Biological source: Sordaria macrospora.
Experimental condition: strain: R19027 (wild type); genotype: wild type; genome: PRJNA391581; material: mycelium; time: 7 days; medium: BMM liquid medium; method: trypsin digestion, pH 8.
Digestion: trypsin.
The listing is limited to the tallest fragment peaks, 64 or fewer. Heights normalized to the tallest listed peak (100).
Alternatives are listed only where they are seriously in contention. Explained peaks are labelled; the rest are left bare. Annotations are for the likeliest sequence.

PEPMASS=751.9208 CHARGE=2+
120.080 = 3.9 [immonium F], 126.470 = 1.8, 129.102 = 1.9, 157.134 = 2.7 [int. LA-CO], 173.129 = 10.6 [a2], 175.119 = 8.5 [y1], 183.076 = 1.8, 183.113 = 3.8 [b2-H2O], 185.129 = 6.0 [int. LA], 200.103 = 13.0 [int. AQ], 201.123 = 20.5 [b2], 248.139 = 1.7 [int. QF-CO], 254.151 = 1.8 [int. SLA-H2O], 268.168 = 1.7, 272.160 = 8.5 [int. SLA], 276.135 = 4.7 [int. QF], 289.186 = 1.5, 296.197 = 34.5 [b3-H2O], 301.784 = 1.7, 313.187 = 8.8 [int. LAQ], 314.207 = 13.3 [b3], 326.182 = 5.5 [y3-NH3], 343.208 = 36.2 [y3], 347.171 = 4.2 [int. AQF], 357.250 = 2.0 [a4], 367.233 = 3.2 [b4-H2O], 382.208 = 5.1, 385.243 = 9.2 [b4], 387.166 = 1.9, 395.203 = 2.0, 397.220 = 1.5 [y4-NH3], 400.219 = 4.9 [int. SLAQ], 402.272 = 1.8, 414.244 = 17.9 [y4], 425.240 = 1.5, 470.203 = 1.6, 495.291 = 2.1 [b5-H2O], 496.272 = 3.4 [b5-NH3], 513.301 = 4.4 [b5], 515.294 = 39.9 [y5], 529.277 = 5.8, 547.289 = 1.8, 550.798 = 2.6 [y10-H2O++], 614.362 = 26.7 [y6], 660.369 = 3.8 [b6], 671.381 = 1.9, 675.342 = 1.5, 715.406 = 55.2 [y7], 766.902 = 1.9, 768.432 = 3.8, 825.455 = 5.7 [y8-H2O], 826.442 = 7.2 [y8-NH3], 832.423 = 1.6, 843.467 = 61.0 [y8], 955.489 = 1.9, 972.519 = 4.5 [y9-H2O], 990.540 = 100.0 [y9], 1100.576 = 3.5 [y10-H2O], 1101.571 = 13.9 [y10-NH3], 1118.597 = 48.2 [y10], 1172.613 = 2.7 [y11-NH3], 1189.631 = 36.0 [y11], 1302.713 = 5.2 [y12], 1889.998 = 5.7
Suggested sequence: LSLAQFQTVTAPAR (99%)
Modifications: none
Theoretical neutral mass: 1501.8253 Da
Error: +1.2 ppm
Intensity explained: 93%
Cleavages seen: 11 of 13
Source protein: Ankyrin repeat protein nuc-2 (SMACR_06722, A0A8S8ZSB0)
Order not shown by the fragments: L1-S2, P12-A13